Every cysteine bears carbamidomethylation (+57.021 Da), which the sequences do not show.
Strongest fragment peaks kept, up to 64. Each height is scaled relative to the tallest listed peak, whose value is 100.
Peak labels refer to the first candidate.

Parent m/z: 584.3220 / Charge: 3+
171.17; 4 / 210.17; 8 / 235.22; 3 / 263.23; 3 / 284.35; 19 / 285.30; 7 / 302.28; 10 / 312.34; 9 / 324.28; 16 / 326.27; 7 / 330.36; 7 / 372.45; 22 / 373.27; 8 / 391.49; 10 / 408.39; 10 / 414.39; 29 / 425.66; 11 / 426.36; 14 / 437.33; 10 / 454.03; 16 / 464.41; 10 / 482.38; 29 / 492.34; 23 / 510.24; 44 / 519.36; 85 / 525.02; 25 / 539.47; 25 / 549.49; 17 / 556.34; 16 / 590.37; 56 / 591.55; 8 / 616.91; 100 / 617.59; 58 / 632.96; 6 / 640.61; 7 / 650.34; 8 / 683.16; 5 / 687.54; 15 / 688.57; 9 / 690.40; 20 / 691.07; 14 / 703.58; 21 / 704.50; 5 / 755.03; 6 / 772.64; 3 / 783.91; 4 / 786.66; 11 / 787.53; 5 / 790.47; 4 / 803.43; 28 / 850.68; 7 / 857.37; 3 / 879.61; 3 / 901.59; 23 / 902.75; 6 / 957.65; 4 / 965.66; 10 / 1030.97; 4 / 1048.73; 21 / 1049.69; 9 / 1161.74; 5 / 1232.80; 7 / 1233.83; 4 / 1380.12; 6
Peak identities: y3 = 372.45; y4 = 519.36; b9^2+ = 525.02; b5-18 = 556.34; y5 = 590.37; y5 iso1 = 591.55; b11^2+ = 616.91; b6 = 687.54; b6 iso1 = 688.57; b12^2+ = 690.40; y6 = 703.58; y6 iso1 = 704.50; b7 = 786.66; b7 iso1 = 787.53; y7 = 850.68; b8 = 901.59; b8 iso1 = 902.75; y8 = 965.66; b9 = 1048.73; b9 iso1 = 1049.69; b10 = 1161.74; b11 = 1232.80; b11 iso1 = 1233.83; b12 = 1380.12
Rank 1: FQQGLLVDFLAFPQK
ID confidence: secure
Close rivals: none in contention
Modified residues: none
Matched intensity: 49%
Backbone bonds with an ion: 7 of 14
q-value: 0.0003
Protein's organism: Homo sapiens
Observed mass: 1749.944 Da
Residues the ladder does not order: F1-L6, P13-K15

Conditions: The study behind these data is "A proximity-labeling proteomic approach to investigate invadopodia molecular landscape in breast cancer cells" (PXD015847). Organism(s): Homo sapiens. The sample: strain: MDA-MB-231; material: cells; extract: avidin pulldown of biotinylated proteins. The proteins had been digested by trypsin. Instrument: LTQ Orbitrap Velos. Fragment tolerance: 0.5 m/z.